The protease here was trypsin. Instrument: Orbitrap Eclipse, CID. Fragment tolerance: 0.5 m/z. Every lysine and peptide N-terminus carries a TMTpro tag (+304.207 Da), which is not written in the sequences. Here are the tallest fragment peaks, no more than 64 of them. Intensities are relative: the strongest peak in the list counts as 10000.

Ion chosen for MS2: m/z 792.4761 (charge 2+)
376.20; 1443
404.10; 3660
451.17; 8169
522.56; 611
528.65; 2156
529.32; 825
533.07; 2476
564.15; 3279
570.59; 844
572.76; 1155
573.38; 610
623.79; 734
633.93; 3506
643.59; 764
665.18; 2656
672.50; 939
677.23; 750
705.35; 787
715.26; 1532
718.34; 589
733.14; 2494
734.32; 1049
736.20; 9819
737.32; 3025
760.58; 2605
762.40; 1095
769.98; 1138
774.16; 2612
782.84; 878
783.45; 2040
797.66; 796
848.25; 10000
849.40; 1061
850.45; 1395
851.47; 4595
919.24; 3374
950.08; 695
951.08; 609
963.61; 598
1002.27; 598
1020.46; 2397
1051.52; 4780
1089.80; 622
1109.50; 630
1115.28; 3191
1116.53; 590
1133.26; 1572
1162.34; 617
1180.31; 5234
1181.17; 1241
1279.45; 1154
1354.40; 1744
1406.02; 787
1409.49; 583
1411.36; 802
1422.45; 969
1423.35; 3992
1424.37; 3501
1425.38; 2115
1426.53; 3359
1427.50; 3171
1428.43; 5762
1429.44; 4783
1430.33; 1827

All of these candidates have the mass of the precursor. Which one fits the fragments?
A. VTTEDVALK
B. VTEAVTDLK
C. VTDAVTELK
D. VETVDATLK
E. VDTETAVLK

The answer is VETVDATLK, option D.

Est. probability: 99%
Matched peaks:
m/z 451.17: y1
m/z 564.15: y2
m/z 665.18: y3
m/z 736.20: y4
m/z 851.47: y5
m/z 1051.52: y7
m/z 1180.31: y8
m/z 404.10: b1
m/z 533.07: b2
m/z 633.93: b3
m/z 733.14: b4
m/z 848.25: b5
m/z 919.24: b6
m/z 1020.46: b7
m/z 1133.26: b8
m/z 718.34: y4-H2O
m/z 1162.34: y8-H2O
m/z 715.26: b4-H2O
m/z 1002.27: b7-H2O
m/z 376.20: a1
m/z 705.35: a4
m/z 783.45: precursor-H2O^2
m/z 734.32: b4 iso1
m/z 737.32: y4 iso1
m/z 849.40: b5 iso1
m/z 1181.17: y8 iso1